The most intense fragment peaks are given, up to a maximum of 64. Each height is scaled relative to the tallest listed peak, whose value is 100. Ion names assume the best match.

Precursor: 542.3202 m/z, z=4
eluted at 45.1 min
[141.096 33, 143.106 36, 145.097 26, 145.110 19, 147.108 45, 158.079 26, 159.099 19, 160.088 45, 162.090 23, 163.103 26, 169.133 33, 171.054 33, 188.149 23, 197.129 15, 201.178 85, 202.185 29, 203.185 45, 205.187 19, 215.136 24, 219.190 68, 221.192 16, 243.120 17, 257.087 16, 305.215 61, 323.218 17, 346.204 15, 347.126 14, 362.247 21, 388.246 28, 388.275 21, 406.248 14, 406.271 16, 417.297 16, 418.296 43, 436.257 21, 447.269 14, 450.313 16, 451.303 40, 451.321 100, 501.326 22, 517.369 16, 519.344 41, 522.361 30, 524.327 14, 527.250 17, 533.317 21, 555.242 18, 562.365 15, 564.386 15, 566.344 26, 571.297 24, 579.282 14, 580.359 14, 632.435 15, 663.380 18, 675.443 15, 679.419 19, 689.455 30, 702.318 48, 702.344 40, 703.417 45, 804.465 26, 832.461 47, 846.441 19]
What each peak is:
451.32 → y1
522.36 → y2
406.27 → b1
519.34 → b2
632.44 → b3
689.46 → b4
305.22 → tag ion
Candidate: [iTRAQ8plex]-TILGAGPVLEAFGNAK[iTRAQ8plex]
Posterior probability: 0.90
Modifications: an iTRAQ 8-plex tag on the N-terminus and an iTRAQ 8-plex tag on K16
Calculated mass: 2165.2670 Da
Error: -7.0 ppm
Backbone bonds with an ion: 6 of 15
Measured neutral mass: 2165.252 Da

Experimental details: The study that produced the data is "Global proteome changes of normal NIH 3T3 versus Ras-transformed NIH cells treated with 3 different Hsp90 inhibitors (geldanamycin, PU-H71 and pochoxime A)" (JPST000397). Species of origin: Mus musculus. Recorded for this sample: material: cultured fibroblast cells; time: 24 h treatment; medium: DMEM with 10% fetal bovine serum; mixed in run: normal NIH-3T3 and Ras-transformed NIH-3T3 cells treated with vehicle (DMSO), geldanamycin, PU-H71 or pochoxime A. Protease for the digest: trypsin. Source instrument: TripleTOF 5600.